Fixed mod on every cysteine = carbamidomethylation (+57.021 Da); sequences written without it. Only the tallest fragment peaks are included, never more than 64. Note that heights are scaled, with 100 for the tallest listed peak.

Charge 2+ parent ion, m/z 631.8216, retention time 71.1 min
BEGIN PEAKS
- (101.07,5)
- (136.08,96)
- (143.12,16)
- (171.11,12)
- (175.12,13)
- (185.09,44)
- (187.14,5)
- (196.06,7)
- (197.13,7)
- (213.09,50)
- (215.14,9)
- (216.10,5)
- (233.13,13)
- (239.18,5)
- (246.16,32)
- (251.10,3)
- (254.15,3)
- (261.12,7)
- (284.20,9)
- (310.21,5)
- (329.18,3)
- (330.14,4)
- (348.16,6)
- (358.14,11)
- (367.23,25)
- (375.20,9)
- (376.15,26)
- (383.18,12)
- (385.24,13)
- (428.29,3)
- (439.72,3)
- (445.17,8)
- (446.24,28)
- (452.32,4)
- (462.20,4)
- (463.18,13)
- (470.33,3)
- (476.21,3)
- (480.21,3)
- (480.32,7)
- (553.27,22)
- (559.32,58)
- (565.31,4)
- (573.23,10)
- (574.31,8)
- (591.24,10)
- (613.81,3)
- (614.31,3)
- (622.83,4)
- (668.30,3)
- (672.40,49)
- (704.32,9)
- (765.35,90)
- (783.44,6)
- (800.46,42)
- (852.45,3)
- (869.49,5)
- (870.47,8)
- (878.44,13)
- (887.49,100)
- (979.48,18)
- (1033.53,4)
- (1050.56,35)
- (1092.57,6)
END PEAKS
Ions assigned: 175.12 -> y1 +R | 246.16 -> y2 +A | 375.20 -> y3 +E | 446.24 -> y4 +A | 559.32 -> y5 +L | 672.40 -> y6 +I | 800.46 -> y7 +Q | 887.49 -> y8 +S | 1050.56 -> y9 +Y | 574.31 -> y10++ +P | 213.09 -> b2 +DP | 376.15 -> b3 +Y | 463.18 -> b4 +S | 591.24 -> b5 +Q | 704.32 -> b6 +I | 783.44 -> y7-NH3 | 869.49 -> y8-H2O | 870.47 -> y8-NH3 | 1033.53 -> y9-NH3 | 565.31 -> y10-H2O++ | 358.14 -> b3-H2O | 445.17 -> b4-H2O | 573.23 -> b5-H2O | 185.09 -> a2 | 348.16 -> a3 | 216.10 -> internal SQ | 233.13 -> internal PY-CO | 251.10 -> internal YS | 261.12 -> internal PY | 329.18 -> internal SQI | 476.21 -> internal PYSQ | 101.07 -> Imm-Q | 136.08 -> Imm-Y
Possible identities:
- DPYSQILAEAR (confident, 99%)
Elemental formula: C55H87N15O19 | Monoisotopic mass: 1261.6303 Da | Precursor mass error: -1.3 ppm | Explained intensity: 69% | Cleavages seen: 10 of 10 | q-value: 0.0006 | Precursor neutral mass: 1261.629 Da | Termini: one end was not made by the enzyme | Residues whose order the peaks leave open: none

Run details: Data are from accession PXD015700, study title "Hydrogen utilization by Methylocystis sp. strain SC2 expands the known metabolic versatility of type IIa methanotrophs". Organism: Methylocystis hydrogenophila. Cell pellets lysed by sonication in 2% sodium deoxycholate with TCEP at 95 °C, alkylated with iodoacetamide, digested with LysC and trypsin, SDC removed with TFA, C18 desalted; label-free LC-MS/MS on Q Exactive. Experimental condition: strain: SC2; material: cells. The digest was prepared with trypsin. These spectra were measured on Q Exactive.